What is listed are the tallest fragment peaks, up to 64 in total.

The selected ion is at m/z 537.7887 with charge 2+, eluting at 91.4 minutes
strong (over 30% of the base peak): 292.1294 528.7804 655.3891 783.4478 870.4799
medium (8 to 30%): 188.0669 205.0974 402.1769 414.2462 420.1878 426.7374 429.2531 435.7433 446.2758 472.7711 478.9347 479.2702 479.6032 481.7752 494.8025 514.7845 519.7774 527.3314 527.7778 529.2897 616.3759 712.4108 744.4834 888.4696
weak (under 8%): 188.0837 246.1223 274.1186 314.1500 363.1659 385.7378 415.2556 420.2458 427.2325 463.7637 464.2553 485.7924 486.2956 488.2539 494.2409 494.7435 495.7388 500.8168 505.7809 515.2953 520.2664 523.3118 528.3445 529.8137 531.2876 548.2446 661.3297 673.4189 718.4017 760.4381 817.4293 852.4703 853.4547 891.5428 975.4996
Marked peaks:
b(8)	783.4478
p-18^2+	528.7804
y(2)	292.1294
b(6)	655.3891
b(9)	870.4799
y(1)	205.0974
y(4)	420.1878
y(4)-18	402.1769
b(5)	527.3314
b(9)^2+	435.7433
b(7)	712.4108
b(9)-18^2+	426.7374
y(8)	888.4696
b(4)	414.2462
y(2)-18	274.1186
y(9)^2+	488.2539
y(6)	661.3297
y(9)	975.4996
b(9)-17^2+	427.2325
y(3)	363.1659
b(9)-18	852.4703
b(9)-17	853.4547
y(5)	548.2446
y(7)	817.4293
Candidates:
1. VSARLQGASW	0.99
Modifications: none
Explained intensity: 62%
Bonds covered: 9 of 9
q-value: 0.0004
Neutral mass: 1073.563 Da

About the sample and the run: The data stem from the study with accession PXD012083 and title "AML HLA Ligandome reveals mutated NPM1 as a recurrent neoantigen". Sample origin: Homo sapiens. Sample details: material: peripheral blood mononuclear cells; clinical group: acute myeloid leukemia; extract: HLA-bound peptides (immunoprecipitation). Note that the peptides were measured with no protease digestion. Fragmentation by CID.